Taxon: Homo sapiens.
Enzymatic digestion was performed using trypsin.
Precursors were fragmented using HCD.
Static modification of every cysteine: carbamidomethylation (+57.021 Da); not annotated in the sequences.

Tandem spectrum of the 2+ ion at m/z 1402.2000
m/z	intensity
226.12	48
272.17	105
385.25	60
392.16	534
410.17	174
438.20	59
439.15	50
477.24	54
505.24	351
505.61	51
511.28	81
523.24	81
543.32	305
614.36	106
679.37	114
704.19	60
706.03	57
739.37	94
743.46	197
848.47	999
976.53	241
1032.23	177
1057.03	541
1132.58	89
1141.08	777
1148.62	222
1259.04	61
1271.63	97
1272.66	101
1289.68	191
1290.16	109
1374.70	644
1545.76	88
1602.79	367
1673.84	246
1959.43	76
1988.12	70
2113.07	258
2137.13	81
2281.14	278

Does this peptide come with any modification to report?
Yes (cyclisation to pyroglutamate on the N-terminus).

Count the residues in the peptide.
Residue count: 28.

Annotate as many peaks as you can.
- 272.17: y2
- 385.25: y3
- 392.16: b4-H2O
- 410.17: b4
- 505.24: b5-H2O
- 511.28: int. PQTLA
- 523.24: b5
- 543.32: y5
- 614.36: y6
- 848.47: y8
- 976.53: y9
- 1057.03: y21++
- 1132.58: y23-NH3++
- 1141.08: y23++
- 1148.62: y11
- 1289.68: y26++
- 1374.70: y13
- 1545.76: y15
- 1602.79: y16
- 1673.84: y17
- 2113.07: y21
- 2281.14: y23

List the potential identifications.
{"[Gln->pyro-Glu]-QNPSLPAPQTLAGGNPETAQPHAGTLPR": "99%"}

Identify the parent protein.
Rho GTPase-activating protein 17 (ARHGAP17, Q68EM7), residues 769 to 796.

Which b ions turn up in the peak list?
b4 and b5.